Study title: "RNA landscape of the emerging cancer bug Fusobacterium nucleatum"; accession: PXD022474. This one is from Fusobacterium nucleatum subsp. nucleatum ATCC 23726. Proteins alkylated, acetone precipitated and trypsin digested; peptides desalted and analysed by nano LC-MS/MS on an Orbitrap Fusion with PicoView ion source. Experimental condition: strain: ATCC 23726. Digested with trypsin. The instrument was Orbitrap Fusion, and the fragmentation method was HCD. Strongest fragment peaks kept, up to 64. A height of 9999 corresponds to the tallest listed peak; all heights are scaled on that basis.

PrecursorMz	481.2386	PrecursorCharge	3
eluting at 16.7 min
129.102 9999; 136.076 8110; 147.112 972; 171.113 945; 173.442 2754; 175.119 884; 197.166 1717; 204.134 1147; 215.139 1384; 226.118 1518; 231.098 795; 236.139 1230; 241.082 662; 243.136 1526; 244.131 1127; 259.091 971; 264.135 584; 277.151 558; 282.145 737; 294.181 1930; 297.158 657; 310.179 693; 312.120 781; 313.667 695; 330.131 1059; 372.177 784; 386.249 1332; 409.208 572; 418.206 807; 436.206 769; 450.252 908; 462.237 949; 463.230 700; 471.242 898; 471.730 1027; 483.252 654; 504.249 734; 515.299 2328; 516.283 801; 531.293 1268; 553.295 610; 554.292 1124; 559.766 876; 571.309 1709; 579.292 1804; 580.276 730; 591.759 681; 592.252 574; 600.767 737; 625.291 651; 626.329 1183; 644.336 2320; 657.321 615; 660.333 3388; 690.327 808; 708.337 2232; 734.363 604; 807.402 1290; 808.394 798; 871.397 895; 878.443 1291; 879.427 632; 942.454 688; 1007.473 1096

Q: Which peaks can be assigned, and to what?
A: 129.102 [y1-H2O], 136.076 [Imm-Y], 147.112 [y1], 277.151 [b5-H2O^2], 312.120 [int(EEA-H2O)], 330.131 [int(EEA)], 372.177 [int(IEE)], 386.249 [y3-CH4SO], 436.206 [y6^2], 450.252 [y3], 471.730 [y7^2], 483.252 [b4-NH3], 553.295 [b5-H2O], 554.292 [b5-NH3], 571.309 [b5], 579.292 [y4], 591.759 [y9-H2O^2], 592.252 [y9-NH3^2], 600.767 [y9^2], 644.336 [y5-CH4SO], 690.327 [y5-H2O], 708.337 [y5], 734.363 [b6], 807.402 [y6-CH4SO], 871.397 [y6], 878.443 [y7-CH4SO]

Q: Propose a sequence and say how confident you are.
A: KIEEAYEEM(ox)RK (confidence 99%)

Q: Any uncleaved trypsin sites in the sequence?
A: 2 in total, after K1 and R10.

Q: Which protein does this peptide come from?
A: Small ribosomal subunit protein uS2 (rpsB, Q8RIH7), residues 49 to 59.

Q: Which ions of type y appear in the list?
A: y1, y3, y4, y5, y6, y7 and y9.